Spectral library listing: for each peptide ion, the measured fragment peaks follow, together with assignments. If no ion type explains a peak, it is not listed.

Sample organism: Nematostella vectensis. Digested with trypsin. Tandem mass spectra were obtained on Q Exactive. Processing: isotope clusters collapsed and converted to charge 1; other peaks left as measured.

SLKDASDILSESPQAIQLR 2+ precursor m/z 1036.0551
pic 173.128 / 7 = a2
pic 175.119 / 14 = y1
pic 244.129 / 5 = KD internal
pic 288.203 / 7 = y2
pic 315.166 / 6 = KDA internal
pic 416.261 / 24 = y3
pic 426.233 / 6 = b4-18
pic 444.245 / 25 = b4
pic 515.283 / 21 = b5
pic 529.344 / 9 = y4
pic 600.383 / 7 = y5
pic 602.315 / 10 = b6
pic 717.340 / 24 = b7
pic 802.430 / 5 = a8
pic 825.493 / 48 = y7
pic 830.427 / 26 = b8
pic 912.524 / 54 = y8
pic 943.510 / 20 = b9
pic 1027.052 / 9 = parent-18(2+)
pic 1030.536 / 5 = b10
pic 1041.567 / 29 = y9
pic 1128.599 / 100 = y10
pic 1159.577 / 9 = b11
pic 1241.683 / 96 = y11
pic 1246.622 / 5 = b12
pic 1354.765 / 33 = y12
pic 1469.797 / 24 = y13
pic 1556.825 / 38 = y14
pic 1627.863 / 25 = y15
pic 1655.833 / 6 = b16
pic 1742.888 / 41 = y16
pic 1870.982 / 37 = y17
ID confidence: 99%

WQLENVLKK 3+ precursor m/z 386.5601
pic 84.045 / 11 = Imm-E-18
pic 84.081 / 22 = Imm-K-17
pic 86.097 / 100 = Imm-L/I
pic 87.056 / 6 = Imm-N
pic 102.055 / 10 = Imm-E
pic 129.102 / 44 = y1-18
pic 130.086 / 10 = y1-17
pic 147.113 / 20 = y1
pic 159.092 / 42 = Imm-W
pic 275.207 / 12 = y2
pic 298.119 / 7 = b2-17
pic 315.145 / 6 = b2
pic 388.292 / 10 = y3
pic 422.271 / 5 = y7(2+)
pic 477.292 / 7 = y8-18(2+)
pic 601.404 / 8 = y5
pic 954.566 / 27 = y8-17
ID confidence: 99%

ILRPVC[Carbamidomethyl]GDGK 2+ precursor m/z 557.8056
pic 84.081 / 13 = Imm-K-17
pic 86.097 / 13 = Imm-L/I
pic 101.108 / 2 = Imm-K
pic 129.102 / 17 = y1-18
pic 130.086 / 5 = y1-17
pic 147.113 / 9 = y1
pic 186.124 / 5 = y2-18
pic 187.108 / 2 = y2-17
pic 199.180 / 4 = a2
pic 204.134 / 28 = y2
pic 383.277 / 7 = b3
pic 501.263 / 2 = y9(2+)
pic 536.214 / 2 = y5
pic 551.399 / 1 = a5
pic 579.400 / 3 = b5
pic 732.333 / 5 = y7
pic 739.428 / 1 = b6
pic 911.475 / 22 = b8
pic 1114.603 / 100 = parent
ID confidence: 99%